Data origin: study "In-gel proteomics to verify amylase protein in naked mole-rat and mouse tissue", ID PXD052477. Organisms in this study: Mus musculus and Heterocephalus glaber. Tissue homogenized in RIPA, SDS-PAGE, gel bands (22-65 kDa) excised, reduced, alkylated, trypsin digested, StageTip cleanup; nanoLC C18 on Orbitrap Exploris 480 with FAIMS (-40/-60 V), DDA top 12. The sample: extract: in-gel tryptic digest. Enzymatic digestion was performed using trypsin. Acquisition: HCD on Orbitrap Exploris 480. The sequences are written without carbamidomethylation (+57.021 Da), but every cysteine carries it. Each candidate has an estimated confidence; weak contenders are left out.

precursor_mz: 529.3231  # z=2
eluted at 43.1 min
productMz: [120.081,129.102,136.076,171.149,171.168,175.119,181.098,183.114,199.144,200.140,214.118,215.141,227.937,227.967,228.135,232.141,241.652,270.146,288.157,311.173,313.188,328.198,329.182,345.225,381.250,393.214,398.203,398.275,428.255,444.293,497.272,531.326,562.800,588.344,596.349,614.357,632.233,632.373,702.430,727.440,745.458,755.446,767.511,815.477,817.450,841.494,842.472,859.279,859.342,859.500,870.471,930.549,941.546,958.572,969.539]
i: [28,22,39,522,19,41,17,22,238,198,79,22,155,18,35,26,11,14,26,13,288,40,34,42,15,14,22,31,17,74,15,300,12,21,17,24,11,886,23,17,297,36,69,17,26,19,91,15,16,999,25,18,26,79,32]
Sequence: VVNITSVLGR (99%)
PTMs: none | Elemental formula: C46H84N14O14 | Monoisotopic mass: 1056.6291 Da | Bonds covered: 9 of 9 | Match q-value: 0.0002 | Neutral mass: 1056.632 Da | Residues whose order the peaks leave open: none
Fragment ions: 859.500 y(8), 632.373 y(6), 171.149 a(2), 531.326 y(5), 745.458 y(7), 313.188 b(3), 199.144 b(2), 200.140 internal NI-CO, 842.472 y(8)-NH3, 214.118 internal VN, 958.572 y(9), 444.293 y(4), 345.225 y(3), 175.119 y(1), 328.198 y(3)-NH3, 228.135 internal NI, 329.182 internal NIT, 941.546 y(9)-NH3, 232.141 y(2), 288.157 internal TSV, 614.357 b(6), 215.141 internal IT, 841.494 y(8)-H2O, 727.440 y(7)-H2O, 270.146 internal TSV-H2O, 311.173 internal NIT-H2O